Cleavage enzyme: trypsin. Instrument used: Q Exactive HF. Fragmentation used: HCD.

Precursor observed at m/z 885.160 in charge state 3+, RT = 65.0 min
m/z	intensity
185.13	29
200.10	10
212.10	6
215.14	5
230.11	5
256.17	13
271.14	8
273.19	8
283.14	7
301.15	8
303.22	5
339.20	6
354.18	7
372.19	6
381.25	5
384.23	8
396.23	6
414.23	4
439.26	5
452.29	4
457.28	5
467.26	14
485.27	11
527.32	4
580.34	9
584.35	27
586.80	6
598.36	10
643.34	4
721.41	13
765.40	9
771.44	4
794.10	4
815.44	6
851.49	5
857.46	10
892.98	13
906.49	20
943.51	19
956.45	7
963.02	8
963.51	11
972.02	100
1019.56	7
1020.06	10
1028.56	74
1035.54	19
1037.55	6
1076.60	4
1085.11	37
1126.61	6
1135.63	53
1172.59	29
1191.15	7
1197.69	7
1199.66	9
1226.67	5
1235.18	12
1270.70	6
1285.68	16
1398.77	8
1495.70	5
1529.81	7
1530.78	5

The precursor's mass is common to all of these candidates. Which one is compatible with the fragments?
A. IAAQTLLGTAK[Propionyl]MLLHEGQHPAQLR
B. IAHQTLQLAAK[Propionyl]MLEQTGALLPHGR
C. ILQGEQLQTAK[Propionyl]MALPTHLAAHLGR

A, which is IAAQTLLGTAK[Propionyl]MLLHEGQHPAQLR.

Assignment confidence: probable
Labelled peaks: 584.35 y5; 721.41 y6; 906.49 y8; 1035.54 y9; 1172.59 y10; 586.80 y10²⁺; 1285.68 y11; 643.34 y11²⁺; 1398.77 y12; 1529.81 y13; 765.40 y13²⁺; 857.46 y14²⁺; 892.98 y15²⁺; 943.51 y16²⁺; 972.02 y17²⁺; 1028.56 y18²⁺; 1085.11 y19²⁺; 1135.63 y20²⁺; 1199.66 y21²⁺; 1235.18 y22²⁺; 1270.70 y23²⁺; 185.13 b2; 256.17 b3; 384.23 b4; 485.27 b5; 598.36 b6; 963.02 y17-H2O²⁺; 963.51 y17-NH3²⁺; 1019.56 y18-H2O²⁺; 1076.60 y19-NH3²⁺; 1191.15 y21-NH3²⁺; 1226.67 y22-NH3²⁺; 467.26 b5-H2O; 580.34 b6-H2O; 457.28 a5; 200.10 internal AQ; 212.10 internal QT-H2O; 215.14 internal TL; 230.11 internal QT; 271.14 internal AAQ; 283.14 internal AQT-H2O; 301.15 internal AQT; 372.19 internal AAQT; 414.23 internal AQTL; 1020.06 y18-H2O²⁺ isotope